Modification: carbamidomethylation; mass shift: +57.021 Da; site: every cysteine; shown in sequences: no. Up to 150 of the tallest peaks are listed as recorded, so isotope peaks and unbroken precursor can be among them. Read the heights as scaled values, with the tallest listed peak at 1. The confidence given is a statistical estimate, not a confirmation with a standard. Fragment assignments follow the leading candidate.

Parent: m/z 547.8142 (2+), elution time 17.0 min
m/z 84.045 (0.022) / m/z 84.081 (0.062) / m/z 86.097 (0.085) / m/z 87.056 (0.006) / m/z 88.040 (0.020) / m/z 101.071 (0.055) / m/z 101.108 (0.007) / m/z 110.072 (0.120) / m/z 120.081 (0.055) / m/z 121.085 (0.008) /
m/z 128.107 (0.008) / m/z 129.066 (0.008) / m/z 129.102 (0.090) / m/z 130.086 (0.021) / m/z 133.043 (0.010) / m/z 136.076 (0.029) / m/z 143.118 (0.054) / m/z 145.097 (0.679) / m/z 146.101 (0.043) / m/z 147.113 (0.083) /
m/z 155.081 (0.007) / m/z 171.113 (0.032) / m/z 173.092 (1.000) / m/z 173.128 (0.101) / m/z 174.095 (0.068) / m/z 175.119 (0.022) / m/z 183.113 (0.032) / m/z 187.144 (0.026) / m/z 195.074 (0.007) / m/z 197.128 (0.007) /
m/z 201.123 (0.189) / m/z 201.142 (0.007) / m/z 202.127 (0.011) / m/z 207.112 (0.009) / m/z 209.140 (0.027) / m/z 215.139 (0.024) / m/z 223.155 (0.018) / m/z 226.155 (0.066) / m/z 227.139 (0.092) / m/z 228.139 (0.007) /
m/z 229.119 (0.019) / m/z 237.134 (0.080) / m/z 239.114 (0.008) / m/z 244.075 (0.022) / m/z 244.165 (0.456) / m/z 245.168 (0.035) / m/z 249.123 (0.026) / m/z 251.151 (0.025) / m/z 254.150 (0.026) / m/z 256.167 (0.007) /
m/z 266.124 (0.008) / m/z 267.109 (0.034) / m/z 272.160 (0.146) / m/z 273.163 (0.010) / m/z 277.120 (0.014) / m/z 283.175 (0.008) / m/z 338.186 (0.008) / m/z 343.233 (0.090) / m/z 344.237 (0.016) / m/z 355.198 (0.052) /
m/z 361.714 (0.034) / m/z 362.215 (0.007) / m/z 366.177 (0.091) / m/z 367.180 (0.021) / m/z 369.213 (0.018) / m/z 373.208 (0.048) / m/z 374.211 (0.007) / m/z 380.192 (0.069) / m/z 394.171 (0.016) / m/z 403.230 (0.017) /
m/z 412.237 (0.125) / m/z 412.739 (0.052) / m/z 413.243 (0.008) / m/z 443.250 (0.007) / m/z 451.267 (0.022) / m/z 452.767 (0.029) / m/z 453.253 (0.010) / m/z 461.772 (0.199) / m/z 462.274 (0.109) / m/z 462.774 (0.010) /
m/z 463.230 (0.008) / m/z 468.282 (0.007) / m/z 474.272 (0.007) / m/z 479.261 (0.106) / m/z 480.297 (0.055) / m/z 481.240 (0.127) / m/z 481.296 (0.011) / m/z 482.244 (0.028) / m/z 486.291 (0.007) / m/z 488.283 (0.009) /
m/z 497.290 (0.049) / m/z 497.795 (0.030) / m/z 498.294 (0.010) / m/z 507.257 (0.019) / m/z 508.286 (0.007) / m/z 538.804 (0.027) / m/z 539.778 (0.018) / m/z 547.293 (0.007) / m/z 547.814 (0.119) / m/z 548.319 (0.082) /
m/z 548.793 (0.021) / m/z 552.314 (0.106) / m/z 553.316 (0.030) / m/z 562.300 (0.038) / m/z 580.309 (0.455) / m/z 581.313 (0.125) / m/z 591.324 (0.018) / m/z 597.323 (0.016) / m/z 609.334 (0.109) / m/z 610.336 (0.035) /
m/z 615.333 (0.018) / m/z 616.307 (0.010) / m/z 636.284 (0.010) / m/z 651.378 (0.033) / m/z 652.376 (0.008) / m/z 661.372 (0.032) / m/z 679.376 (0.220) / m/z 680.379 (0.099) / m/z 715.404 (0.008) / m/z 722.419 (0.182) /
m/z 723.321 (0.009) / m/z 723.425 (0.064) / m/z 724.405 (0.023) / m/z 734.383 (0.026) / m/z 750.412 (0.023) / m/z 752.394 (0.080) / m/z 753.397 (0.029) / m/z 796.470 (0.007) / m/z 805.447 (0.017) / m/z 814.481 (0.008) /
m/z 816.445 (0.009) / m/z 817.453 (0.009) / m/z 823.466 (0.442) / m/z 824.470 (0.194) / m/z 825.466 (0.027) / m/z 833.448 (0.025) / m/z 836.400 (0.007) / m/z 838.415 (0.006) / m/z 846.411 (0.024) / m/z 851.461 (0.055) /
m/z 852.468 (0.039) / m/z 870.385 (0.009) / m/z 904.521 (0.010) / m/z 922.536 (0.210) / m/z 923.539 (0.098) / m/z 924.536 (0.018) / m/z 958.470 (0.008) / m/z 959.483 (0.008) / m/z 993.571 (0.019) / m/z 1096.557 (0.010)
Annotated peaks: {"173.092": "b2", "145.097": "a2", "244.165": "y2", "823.466": "y7", "922.536": "y8", "461.772": "y8++", "824.470": "y7 isotope", "201.123": "internal VT", "722.419": "y6", "272.160": "b3", "481.240": "internal TLEH", "412.237": "y7++", "110.072": "imm H", "547.814": "precursor++", "462.274": "y8++ isotope", "609.334": "y5", "479.261": "internal LEHV", "173.128": "internal VT-CO", "923.539": "y8 isotope", "227.139": "y2-NH3", "366.177": "internal EHV", "129.102": "y1-H2O", "343.233": "y3", "86.097": "imm L/I", "147.113": "y1", "548.319": "precursor++ isotope", "752.394": "b7", "237.134": "internal HV", "380.192": "internal LEH", "174.095": "b2 isotope", "226.155": "y2-H2O", "723.425": "y6 isotope", "84.081": "imm K-NH3", "851.461": "b8", "480.297": "y4", "143.118": "internal AV-CO", "355.198": "b4-H2O", "412.739": "y7++ isotope", "497.290": "y9++", "373.208": "b4", "146.101": "a2 isotope", "852.468": "b8 isotope", "245.168": "y2 isotope", "610.336": "y5 isotope", "267.109": "internal EH", "361.714": "y6++", "171.113": "internal AV", "183.113": "internal VT-H2O", "497.795": "y9++ isotope", "452.767": "y8-H2O++", "753.397": "b7 isotope", "482.244": "internal TLEH isotope", "209.140": "internal HV-CO", "538.804": "precursor-H2O++", "825.466": "y7 2nd isotope", "734.383": "b7-H2O", "187.144": "internal TL-CO", "254.150": "b3-H2O", "833.448": "b8-H2O", "215.139": "internal TL", "84.045": "imm E-H2O", "130.086": "y1-NH3", "367.180": "internal EHV isotope", "993.571": "y9", "615.333": "b6", "924.536": "y8 2nd isotope", "591.324": "y5-H2O", "403.230": "y7-H2O++", "597.323": "b6-H2O", "344.237": "y3 isotope", "481.296": "y4 isotope", "202.127": "internal VT isotope", "498.294": "y9++ 2nd isotope", "462.774": "y8++ 2nd isotope", "904.521": "y8-H2O", "273.163": "b3 isotope", "488.283": "y9-H2O++", "413.243": "y7++ 2nd isotope", "463.230": "internal EHVP", "239.114": "internal EH-CO", "101.108": "imm K", "468.282": "b5-H2O", "155.081": "b2-H2O", "362.215": "y6++ isotope", "486.291": "b5", "197.128": "internal VP", "443.250": "internal VTLE", "374.211": "b4 isotope"}
Peptide: TAVTLEHVPK 0.99
Monoisotopic mass: 1093.6132 Da
Precursor mass error: +0.6 ppm
Protein match: SUN domain-containing protein 2 (SUN2, Q9UH99)
Location: 622-631
Species: Homo sapiens
Order not fixed by the main ion series: none

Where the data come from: The analysed material came from Homo sapiens. Recorded for this sample: run type: fraction series; strain: Hep3B; material: cells; health: hepatocellular carcinoma; method: Q Exactive, data-dependent LC-MS/MS; fraction: fraction 1. The technique used to fragment the peptides was HCD.